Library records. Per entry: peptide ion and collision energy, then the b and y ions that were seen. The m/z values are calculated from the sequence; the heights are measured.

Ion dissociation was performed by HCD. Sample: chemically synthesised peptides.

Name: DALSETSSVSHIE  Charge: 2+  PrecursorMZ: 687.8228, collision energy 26
148.060 50 [y1]
187.071 539 [b2]
261.145 60 [y2]
300.155 549 [b3]
387.187 250 [b4]
398.203 150 [y3]
485.235 300 [y4]
494.733 10 [y9^2+]
516.230 60 [b5]
538.249 30 [y10^2+]
557.754 20 [b11^2+]
584.304 110 [y5]
594.791 170 [y11^2+]
617.278 70 [b6]
671.336 240 [y6]
758.368 430 [y7]
859.416 699 [y8]
988.458 400 [y9]
1075.490 999 [y10]
1114.501 10 [b11]
1188.574 70 [y11]
1227.585 10 [b12]

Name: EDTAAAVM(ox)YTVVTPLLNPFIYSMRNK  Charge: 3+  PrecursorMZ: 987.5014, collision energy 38
147.113 370 [y1]
245.077 470 [b2]
261.156 210 [y2]
346.124 250 [b3]
488.199 180 [b5]
559.236 320 [b6]
635.329 210 [y5]
798.393 679 [y6]
911.477 330 [y7]
1058.545 310 [y8]
1155.598 999 [y9]
1269.641 599 [y10]
1382.725 340 [y11]
1592.862 879 [y13]
1693.909 260 [y14]
1792.978 130 [y15]

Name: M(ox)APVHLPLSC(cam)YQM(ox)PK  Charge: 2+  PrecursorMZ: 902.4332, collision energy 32
147.113 108 [y1]
219.080 193 [b2]
244.166 590 [y2]
316.133 72 [b3]
391.201 169 [y3]
415.201 144 [b4]
438.244 48 [b8^2+]
519.260 36 [y4]
552.260 626 [b5]
665.344 566 [b6]
682.323 48 [y5]
695.336 108 [y11^2+]
762.397 60 [b7]
793.397 169 [y13^2+]
828.915 24 [y14^2+]
842.354 24 [y6]
875.481 36 [b8]
929.386 60 [y7]
962.513 24 [b9]
1042.470 36 [y8]
1122.543 120 [b10]
1139.522 999 [y9]
1252.606 169 [y10]
1285.607 60 [b11]
1389.665 120 [y11]
1413.665 72 [b12]
1560.701 36 [b13]
1585.786 48 [y13]

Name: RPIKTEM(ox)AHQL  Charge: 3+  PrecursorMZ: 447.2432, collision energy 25
132.102 50 [y1]
254.161 30 [b2]
260.160 100 [y2]
298.698 40 [b5^2+]
363.219 40 [b6^2+]
367.245 50 [b3]
397.219 30 [y3]
423.195 20 [y7^2+]
468.257 20 [y4]
472.255 20 [b8^2+]
495.340 100 [b4]
540.785 999 [b9^2+]
592.311 60 [y10^2+]
604.814 190 [b10^2+]
615.292 60 [y5]
744.334 30 [y6]
845.382 20 [y7]
943.503 20 [b8]

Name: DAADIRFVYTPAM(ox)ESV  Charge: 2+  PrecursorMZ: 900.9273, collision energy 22
118.086 20 [y1]
187.071 10 [b2]
205.118 20 [y2]
334.161 50 [y3]
373.135 50 [b4]
481.196 80 [y4]
486.219 40 [b5]
552.233 20 [y5]
642.321 60 [b6]
649.286 999 [y6]
660.833 30 [b12^2+]
734.350 70 [b13^2+]
750.334 350 [y7]
789.389 30 [b7]
798.872 140 [b14^2+]
807.895 10 [y14^2+]
842.388 130 [b15^2+]
888.457 280 [b8]
913.397 150 [y8]
1012.466 10 [y9]
1051.521 480 [b9]
1152.568 979 [b10]
1159.534 20 [y10]
1315.635 30 [y11]
1320.658 100 [b12]
1428.719 20 [y12]
1467.694 60 [b13]

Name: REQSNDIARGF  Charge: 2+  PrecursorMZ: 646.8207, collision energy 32
166.086 80 [y1]
223.108 150 [y2]
286.151 50 [b2]
450.246 70 [y4]
535.771 270 [b9^2+]
563.330 669 [y5]
564.281 80 [b10^2+]
730.311 999 [b6]
843.396 190 [b7]
879.432 60 [y8]
914.433 140 [b8]
1007.490 120 [y9]

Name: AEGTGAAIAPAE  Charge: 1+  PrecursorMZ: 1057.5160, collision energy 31
201.087 89 [b2]
219.098 89 [y2]
258.108 67 [b3]
316.150 999 [y3]
359.156 67 [b4]
387.187 621 [y4]
416.178 100 [b5]
487.215 366 [b6]
558.252 699 [b7]
671.336 433 [b8]
742.373 244 [b9]
839.426 22 [b10]

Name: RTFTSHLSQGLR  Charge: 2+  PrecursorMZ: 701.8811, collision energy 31
175.119 999 [y1]
258.156 60 [b2]
345.224 100 [y3]
365.685 130 [b6^2+]
405.224 60 [b3]
422.227 90 [b7^2+]
449.249 230 [y8^2+]
465.743 110 [b8^2+]
473.283 110 [y4]
499.773 60 [y9^2+]
529.773 70 [b9^2+]
558.283 539 [b10^2+]
560.315 220 [y5]
573.307 90 [y10^2+]
593.304 120 [b5]
614.825 280 [b11^2+]
623.831 140 [y11^2+]
673.399 180 [y6]
730.363 210 [b6]
810.458 140 [y7]
843.447 260 [b7]
897.490 180 [y8]
930.479 130 [b8]
998.538 130 [y9]
1058.538 100 [b9]
1115.559 70 [b10]
1145.606 170 [y10]
1228.643 330 [b11]
1246.654 549 [y11]

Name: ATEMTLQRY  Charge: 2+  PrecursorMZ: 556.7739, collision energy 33
173.092 220 [b2]
182.081 90 [y1]
302.135 140 [b3]
338.182 190 [y2]
340.690 20 [y5^2+]
433.175 20 [b4]
466.241 410 [y3]
579.325 440 [y4]
680.373 999 [y5]
811.413 899 [y6]
931.467 10 [b8]
940.456 739 [y7]
1041.503 50 [y8]

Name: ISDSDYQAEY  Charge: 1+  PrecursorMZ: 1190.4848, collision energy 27
182.081 120 [y1]
201.123 110 [b2]
311.124 140 [y2]
316.150 130 [b3]
382.161 100 [y3]
403.182 160 [b4]
510.219 470 [y4]
518.209 909 [b5]
673.283 170 [y5]
681.273 699 [b6]
788.310 10 [y6]
809.331 999 [b7]
875.342 20 [y7]
880.368 839 [b8]
1009.411 440 [b9]
1077.401 20 [y9]